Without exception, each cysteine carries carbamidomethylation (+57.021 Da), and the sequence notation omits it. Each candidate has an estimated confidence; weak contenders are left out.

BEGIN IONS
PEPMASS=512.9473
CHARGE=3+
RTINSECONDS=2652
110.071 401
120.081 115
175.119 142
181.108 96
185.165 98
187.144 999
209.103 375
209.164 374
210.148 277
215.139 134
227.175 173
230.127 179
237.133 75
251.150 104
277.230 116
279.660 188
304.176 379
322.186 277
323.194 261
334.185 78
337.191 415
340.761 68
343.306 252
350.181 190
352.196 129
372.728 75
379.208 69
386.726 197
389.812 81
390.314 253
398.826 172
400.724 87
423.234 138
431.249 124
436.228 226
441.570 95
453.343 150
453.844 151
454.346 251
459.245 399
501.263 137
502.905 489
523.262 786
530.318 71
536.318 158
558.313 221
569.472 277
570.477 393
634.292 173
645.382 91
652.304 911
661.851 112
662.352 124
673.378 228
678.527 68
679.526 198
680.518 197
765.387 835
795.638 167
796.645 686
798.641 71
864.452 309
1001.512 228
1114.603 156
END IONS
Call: TIHALHVLESGGFR (near certain)
Mods: none | Elemental formula: C69H109N21O19 | Calculated mass: 1535.8209 Da | Error: -0.5 ppm | Share of listed intensity explained: 59% | Bonds covered: 12 of 13 | Source protein: Pyrroline-5-carboxylate reductase 1, mitochondrial (PYCR1, P32322) | Protein positions: 238-251 | Taxon: Homo sapiens
Marked peaks: 175.119 = y1 | 322.186 = y2 | 379.208 = y3 | 436.228 = y4 | 523.262 = y5 | 652.304 = y6 | 765.387 = y7 | 864.452 = y8 | 1001.512 = y9 | 501.263 = y9(2+) | 1114.603 = y10 | 661.851 = y12(2+) | 441.570 = y12(3+) | 215.139 = b2 | 352.196 = b3 | 423.234 = b4 | 536.318 = b5 | 673.378 = b6 | 337.191 = b6(2+) | 386.726 = b7(2+) | 304.176 = y2-H2O | 634.292 = y6-H2O | 334.185 = b3-H2O | 187.144 = a2 | 645.382 = a6 | 181.108 = int(HA-CO) | 209.103 = int(HA) | 237.133 = int(HV) | 251.150 = int(IH) | 459.245 = int(HALH) | 110.071 = imm H | 120.081 = imm F | 662.352 = y12(2+)+i

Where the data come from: The sample analysed here came from Homo sapiens. Fragmentation technique: HCD.